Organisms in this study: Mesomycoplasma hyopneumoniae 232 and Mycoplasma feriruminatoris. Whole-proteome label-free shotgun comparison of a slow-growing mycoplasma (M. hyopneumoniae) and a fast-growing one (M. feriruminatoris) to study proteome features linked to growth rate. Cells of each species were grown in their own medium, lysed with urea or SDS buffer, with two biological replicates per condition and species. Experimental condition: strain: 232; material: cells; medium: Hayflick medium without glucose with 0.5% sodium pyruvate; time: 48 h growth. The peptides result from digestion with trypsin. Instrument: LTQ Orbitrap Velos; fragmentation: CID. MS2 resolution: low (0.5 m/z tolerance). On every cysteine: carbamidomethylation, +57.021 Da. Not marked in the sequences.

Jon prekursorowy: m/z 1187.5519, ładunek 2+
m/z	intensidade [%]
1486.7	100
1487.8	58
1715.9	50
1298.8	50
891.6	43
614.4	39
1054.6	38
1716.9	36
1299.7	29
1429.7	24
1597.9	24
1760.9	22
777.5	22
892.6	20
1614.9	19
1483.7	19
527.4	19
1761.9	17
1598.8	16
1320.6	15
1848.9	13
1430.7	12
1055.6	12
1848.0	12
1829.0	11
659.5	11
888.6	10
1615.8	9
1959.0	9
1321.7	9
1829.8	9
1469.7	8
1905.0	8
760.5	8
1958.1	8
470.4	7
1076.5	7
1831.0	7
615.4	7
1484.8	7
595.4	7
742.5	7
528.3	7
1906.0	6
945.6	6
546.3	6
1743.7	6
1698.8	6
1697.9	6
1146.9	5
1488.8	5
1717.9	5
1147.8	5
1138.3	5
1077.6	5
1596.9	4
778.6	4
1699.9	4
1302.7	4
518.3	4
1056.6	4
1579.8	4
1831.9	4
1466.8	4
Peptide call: M[Oxidation]VVAEITQGMDEYNYSGPVVR (confidence 99%)
Theoretical neutral mass: 2373.0981 Da
Share of listed intensity explained: 93%
Bonds covered: 13 of 20
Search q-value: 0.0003
Source protein: Phosphotriesterase-related protein (mhp389, Q600R5)
Protein positions: 121-141
Organism: Mesomycoplasma hyopneumoniae
Residues whose order the peaks leave open: M1-A4, D11-E12, P18-R21
Assigned peaks: y13 (1486.7), y13 13C (1487.8), y15 (1715.9), y11 (1298.8), y8 (891.6), y6 (614.4), y9 (1054.6), y15 13C (1716.9), y11 13C (1299.7), y12 (1429.7), b14 (1597.9), b15 (1760.9), y7 (777.5), y8 13C (892.6), y14 (1614.9), b13 (1483.7), y5 (527.4), b15 13C (1761.9), b14 13C (1598.8), b12 (1320.6), b16 13C (1848.9), y12 13C (1430.7), y9 13C (1055.6), b16 (1848.0), y16 (1829.0), b6 (659.5), b8 (888.6), y14 13C (1615.8), y17 13C (1959.0), b12 13C (1321.7), y13-NH3 (1469.7), b17 (1905.0), b7 (760.5), y17 (1958.1), y4 (470.4), b10 (1076.5), y6 13C (615.4), b13 13C (1484.8), b7-H2O (742.5), b17 13C (1906.0), b9 (945.6), b5 (546.3), b15-NH3 (1743.7), y15-H2O (1697.9), b10 13C (1077.6), y14-H2O (1596.9), y7 13C (778.6), b12-H2O (1302.7), a5 (518.3), b14-H2O (1579.8), b13-NH3 (1466.8)